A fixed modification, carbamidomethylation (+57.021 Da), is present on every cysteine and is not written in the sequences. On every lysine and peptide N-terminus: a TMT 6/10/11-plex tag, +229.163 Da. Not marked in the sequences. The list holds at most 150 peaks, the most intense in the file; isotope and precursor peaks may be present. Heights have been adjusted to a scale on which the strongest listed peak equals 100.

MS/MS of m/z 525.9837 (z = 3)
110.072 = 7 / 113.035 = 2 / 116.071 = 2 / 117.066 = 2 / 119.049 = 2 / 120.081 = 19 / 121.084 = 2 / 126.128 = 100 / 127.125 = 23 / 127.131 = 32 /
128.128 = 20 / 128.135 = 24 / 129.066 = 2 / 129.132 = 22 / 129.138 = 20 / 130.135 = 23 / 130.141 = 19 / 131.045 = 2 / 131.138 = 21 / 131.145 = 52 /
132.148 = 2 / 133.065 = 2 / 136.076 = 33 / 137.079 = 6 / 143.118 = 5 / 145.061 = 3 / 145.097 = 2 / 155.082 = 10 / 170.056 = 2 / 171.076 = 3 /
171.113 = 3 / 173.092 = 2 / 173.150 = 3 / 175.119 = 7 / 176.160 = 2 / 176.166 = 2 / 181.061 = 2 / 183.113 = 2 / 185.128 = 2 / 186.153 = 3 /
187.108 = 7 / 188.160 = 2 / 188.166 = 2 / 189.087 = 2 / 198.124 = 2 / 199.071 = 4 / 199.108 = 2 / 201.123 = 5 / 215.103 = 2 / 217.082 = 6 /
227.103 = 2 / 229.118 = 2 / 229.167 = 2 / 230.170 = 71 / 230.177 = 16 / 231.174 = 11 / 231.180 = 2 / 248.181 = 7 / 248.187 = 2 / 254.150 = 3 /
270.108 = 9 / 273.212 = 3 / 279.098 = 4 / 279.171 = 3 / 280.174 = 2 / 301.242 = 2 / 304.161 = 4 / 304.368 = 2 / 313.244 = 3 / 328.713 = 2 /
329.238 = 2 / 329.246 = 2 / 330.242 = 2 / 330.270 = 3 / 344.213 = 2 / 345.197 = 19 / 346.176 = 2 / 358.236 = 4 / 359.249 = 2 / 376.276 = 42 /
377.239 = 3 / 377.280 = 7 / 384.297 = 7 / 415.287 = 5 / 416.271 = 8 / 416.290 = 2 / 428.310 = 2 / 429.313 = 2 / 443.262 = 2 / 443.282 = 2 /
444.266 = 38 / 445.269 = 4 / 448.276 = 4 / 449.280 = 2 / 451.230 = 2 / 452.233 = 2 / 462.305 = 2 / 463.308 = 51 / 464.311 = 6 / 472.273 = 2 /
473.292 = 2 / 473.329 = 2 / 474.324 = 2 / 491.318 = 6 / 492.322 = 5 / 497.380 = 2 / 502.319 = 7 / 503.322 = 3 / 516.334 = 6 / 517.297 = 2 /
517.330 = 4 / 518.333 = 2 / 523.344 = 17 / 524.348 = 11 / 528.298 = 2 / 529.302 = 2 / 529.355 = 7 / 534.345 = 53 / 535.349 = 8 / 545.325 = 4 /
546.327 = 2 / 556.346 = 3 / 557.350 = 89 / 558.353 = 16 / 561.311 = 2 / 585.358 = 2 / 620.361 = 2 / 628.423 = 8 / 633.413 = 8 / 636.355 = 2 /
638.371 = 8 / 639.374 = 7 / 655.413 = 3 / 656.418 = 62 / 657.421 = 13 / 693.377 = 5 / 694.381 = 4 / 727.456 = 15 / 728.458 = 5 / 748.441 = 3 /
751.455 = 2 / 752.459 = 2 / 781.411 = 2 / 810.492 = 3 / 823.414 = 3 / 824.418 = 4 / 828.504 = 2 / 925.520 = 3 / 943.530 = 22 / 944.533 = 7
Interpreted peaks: 126.128: tag reporter, 557.350: b3, 230.170: whole tag, 656.418: b4, 534.345: y3, 131.145: tag reporter, 463.308: y2, 376.276: y1, 444.266: b2, 127.131: tag reporter, 128.135: tag reporter, 130.135: tag reporter, 127.125: tag reporter, 943.530: b7, 129.132: tag reporter, 131.138: tag reporter, 129.138: tag reporter, 128.128: tag reporter, 345.197: b1, 130.141: tag reporter, 558.353: b3+i, 727.456: b5, 657.421: b4+i, 231.174: whole tag+i, 155.082: int. AT-H2O, 628.423: a4, 633.413: y4, 416.271: a2, 535.349: y3+i, 944.533: b7+i, 187.108: int. DV-CO, 377.280: y1+i, 529.355: a3, 217.082: int. TD, 516.334: y3-H2O, 464.311: y2+i, 728.458: b5+i, 143.118: int. VA-CO, 445.269: b2+i, 199.071: int. TD-H2O, 925.520: b7-H2O, 171.113: int. VA, 748.441: y5, 810.492: b6-H2O, 173.092: int. AT, 359.249: y1-NH3, 828.504: b6, 215.103: int. DV, 189.087: int. TD-CO, 145.097: int. AT-CO, 132.148: tag reporter+i
Likeliest peptide: DVLVATDVASK (confidence 99%)
Molecular formula: C64[13C]8H124N14[15N]2O22
Theoretical neutral mass: 1574.9285 Da
Error: +0.5 ppm
Explained intensity: 73%
Bonds covered: 10 of 10
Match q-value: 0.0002
Observed mass: 1574.929 Da

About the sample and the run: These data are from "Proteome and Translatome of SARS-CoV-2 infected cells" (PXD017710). The sample was obtained from Homo sapiens. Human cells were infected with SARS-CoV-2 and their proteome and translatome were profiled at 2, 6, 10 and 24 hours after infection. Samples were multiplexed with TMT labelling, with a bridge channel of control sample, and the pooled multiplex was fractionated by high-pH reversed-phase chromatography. The sample: run type: fraction series; material: cells; fraction: 4. Proteins were subjected to digestion with trypsin. The fragmentation method was HCD, and the measurements were made on Q Exactive HF.